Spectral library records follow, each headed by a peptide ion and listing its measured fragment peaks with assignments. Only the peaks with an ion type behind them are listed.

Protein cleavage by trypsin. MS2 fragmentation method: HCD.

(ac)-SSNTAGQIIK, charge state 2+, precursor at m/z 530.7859
74.061 / 86 "imm. T"
84.045 / 229 "imm. Q-17"
84.081 / 484 "imm. K-17"
86.097 / 1000 "imm. L/I"
87.056 / 253 "imm. N"
101.071 / 186 "imm. Q"
102.055 / 310 "a1"
129.066 / 89 "internal AG"
129.102 / 574 "y1-18"
130.050 / 252 "b1"
130.086 / 411 "y1-17"
147.113 / 673 "y1"
173.092 / 79 "internal TA"
186.087 / 282 "internal GQ"
199.071 / 155 "b2-18"
202.082 / 230 "internal SN"
216.098 / 93 "internal NT"
257.124 / 282 "internal AGQ"
260.197 / 299 "y2"
299.171 / 210 "internal GQI"
358.173 / 83 "internal TAGQ"
370.208 / 123 "internal AGQI"
373.281 / 109 "y3"
414.160 / 124 "b4-18"
558.362 / 229 "y5"
629.400 / 171 "y6"
730.443 / 85 "y7"
Confidence in the match: very high